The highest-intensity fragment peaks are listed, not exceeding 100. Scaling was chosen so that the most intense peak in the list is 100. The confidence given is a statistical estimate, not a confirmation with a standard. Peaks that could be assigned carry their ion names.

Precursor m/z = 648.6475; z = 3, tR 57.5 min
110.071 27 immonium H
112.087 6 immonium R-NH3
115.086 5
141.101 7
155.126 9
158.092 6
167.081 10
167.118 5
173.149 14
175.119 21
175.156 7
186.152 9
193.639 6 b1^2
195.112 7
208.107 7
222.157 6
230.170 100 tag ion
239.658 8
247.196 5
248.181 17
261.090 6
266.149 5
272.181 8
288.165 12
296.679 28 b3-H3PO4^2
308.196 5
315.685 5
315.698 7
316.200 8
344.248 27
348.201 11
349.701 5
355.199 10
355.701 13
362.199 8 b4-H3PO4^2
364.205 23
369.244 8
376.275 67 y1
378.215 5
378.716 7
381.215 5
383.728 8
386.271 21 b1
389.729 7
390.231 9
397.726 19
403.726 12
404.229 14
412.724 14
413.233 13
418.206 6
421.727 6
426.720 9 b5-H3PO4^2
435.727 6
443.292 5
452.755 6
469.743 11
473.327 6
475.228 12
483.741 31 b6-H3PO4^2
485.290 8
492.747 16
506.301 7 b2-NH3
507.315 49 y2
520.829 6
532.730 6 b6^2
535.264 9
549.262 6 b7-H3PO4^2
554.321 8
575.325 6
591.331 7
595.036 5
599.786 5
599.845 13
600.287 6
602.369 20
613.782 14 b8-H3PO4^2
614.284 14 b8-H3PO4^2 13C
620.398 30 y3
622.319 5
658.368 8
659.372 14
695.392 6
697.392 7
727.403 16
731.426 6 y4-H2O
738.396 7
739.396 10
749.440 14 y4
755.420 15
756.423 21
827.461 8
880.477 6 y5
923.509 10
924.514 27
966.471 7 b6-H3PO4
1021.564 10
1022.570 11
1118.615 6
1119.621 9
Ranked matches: {"[TMT6plex]-RHS[Phospho]MENMELMK[TMT6plex]": 0.99}
Elemental formula: C72[13C]8H137N20[15N]2O25PS3; Calculated monoisotopic mass: 1942.9234 Da; Share of listed intensity explained: 38%; Backbone bonds with an ion: 6 of 10; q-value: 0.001; Protein match: G-protein-signaling modulator 2 (GPSM2, P81274); Location: 406-416; Order not shown by the fragments: H2-N6

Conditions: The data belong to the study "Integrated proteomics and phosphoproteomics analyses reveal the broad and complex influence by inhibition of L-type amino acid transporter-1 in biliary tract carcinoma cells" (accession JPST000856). Sample organism: Homo sapiens. Experimental condition: strain: HuCCT1; material: biliary tract cancer cells; extract: IMAC phosphopeptide enrichment. Protein digestion was performed with trypsin. Recorded on Q Exactive.